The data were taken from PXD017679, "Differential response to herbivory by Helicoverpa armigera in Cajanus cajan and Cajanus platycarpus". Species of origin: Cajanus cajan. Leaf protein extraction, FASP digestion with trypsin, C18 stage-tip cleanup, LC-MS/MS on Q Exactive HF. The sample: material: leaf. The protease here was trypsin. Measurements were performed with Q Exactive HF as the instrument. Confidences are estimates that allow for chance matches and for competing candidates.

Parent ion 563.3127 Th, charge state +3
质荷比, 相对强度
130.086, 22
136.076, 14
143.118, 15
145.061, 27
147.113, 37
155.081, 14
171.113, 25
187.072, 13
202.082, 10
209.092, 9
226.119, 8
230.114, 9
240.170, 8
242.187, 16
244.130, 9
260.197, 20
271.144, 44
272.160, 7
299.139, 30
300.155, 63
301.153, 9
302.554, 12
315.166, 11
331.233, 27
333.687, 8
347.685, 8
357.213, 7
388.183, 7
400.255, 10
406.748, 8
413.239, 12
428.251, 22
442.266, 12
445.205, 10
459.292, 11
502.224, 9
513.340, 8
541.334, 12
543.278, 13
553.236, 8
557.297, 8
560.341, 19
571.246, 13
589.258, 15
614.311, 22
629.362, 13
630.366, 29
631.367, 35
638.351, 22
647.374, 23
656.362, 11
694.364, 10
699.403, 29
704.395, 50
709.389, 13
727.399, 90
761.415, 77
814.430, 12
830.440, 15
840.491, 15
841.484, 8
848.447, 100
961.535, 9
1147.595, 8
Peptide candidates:
* LGELKDAISGGSTQAIK (confident, 99%)
PTMs: none
Error: +0.6 ppm
Intensity explained: 70%
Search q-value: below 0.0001
Source protein: Stromal 70 kDa heat shock-related protein, chloroplastic (KK1_017786, A0A151T835)
Location: 613-629
Species: Cajanus cajan
Observed mass: 1686.916 Da
Order not fixed by the main ion series: L1-G2
Interpreted peaks: {"130.086": "y1-NH3", "143.118": "a2", "145.061": "int. SG", "147.113": "y1", "171.113": "b2", "187.072": "int. GE", "202.082": "int. SGG", "230.114": "int. TQ", "242.187": "y2-H2O", "244.130": "int. KD", "260.197": "y2", "272.160": "a3", "300.155": "b3", "301.153": "int. TQA", "315.166": "int. KDA", "331.233": "y3", "357.213": "int. LKD", "388.183": "int. STQA", "413.239": "b4", "428.251": "int. GELK", "442.266": "y4-NH3", "459.292": "y4", "513.340": "a5", "541.334": "b5", "560.341": "y5", "629.362": "y6-H2O", "638.351": "y13^2", "647.374": "y6", "656.362": "b6", "699.403": "a7", "704.395": "y7", "709.389": "b7-H2O", "727.399": "b7", "761.415": "y8", "830.440": "y9-H2O", "848.447": "y9", "961.535": "y10", "1147.595": "y12"}